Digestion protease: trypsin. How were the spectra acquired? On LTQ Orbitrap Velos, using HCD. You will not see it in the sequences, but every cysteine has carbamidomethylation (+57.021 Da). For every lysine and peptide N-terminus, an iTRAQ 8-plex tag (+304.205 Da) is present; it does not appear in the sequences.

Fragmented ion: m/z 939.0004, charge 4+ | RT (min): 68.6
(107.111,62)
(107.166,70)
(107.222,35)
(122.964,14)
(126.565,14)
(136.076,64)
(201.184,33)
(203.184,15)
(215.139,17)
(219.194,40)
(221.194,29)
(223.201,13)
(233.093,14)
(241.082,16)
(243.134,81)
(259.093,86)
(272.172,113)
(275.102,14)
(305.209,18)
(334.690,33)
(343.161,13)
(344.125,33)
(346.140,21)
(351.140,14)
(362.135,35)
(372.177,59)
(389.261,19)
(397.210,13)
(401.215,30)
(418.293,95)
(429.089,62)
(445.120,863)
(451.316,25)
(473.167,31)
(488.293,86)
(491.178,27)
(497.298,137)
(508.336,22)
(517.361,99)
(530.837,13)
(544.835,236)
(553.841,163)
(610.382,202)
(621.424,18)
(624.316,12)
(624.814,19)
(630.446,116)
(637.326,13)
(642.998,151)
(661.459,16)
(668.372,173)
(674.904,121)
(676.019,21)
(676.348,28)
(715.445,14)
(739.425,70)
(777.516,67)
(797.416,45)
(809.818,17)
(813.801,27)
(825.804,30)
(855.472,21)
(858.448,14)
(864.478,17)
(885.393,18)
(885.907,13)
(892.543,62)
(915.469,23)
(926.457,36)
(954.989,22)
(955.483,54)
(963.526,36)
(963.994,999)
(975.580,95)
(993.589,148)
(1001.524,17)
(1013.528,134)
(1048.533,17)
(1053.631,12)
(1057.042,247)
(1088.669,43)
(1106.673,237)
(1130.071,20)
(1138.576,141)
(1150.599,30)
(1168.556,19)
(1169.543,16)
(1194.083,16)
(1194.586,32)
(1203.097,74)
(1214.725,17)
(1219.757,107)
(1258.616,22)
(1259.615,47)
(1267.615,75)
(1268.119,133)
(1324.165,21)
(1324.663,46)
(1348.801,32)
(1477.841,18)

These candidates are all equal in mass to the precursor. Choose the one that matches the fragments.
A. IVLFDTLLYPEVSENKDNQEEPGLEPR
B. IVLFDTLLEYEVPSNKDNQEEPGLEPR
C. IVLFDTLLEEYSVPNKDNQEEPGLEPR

The answer is IVLFDTLLEEYSVPNKDNQEEPGLEPR, option C.

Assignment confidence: secure
Peak identities: y14 2+ = 963.994 | y16 2+ = 1057.042 | b7 = 1106.673 | y6 = 668.372 | y14 3+ = 642.998 | b6 = 993.589 | y17 2+ = 1138.576 | y15 2+ = 1013.528 | y19 2+ M+1 = 1268.119 | b3 = 630.446 | y2 = 272.172 | b8 = 1219.757 | b2 = 517.361 | b6-H2O = 975.580 | b1 = 418.293 | int. EE = 259.093 | int. LE = 243.134 | y19 2+ = 1267.615 | y18 2+ = 1203.097 | b4 = 777.516 | Imm-Y = 136.076 | b5 = 892.543 | int. LEE = 372.177 | y14-NH3 2+ = 955.483 | y20 2+ M+1 = 1324.663 | y7 = 797.416 | b7-H2O = 1088.669 | y8 = 926.457 | y6 2+ = 334.690 | b9 = 1348.801 | y18-NH3 2+ = 1194.586 | y3 = 401.215 | y15 3+ M+1 = 676.348 | y13 2+ = 915.469 | y14-H2O 2+ = 954.989 | y19-H2O 2+ = 1258.616 | y20 2+ = 1324.165 | y15 3+ = 676.019 | y17-NH3 2+ = 1130.071 | y10 = 1168.556 | intact tag = 305.209 | b10 = 1477.841 | int. PNKDNQ = 1001.524 | int. TL = 215.139 | y16-NH3 2+ = 1048.533 | y18-H2O 2+ = 1194.083 | y10 M+1 = 1169.543 | int. EE-H2O = 241.082 | y12 2+ = 858.448 | int. EPGL = 397.210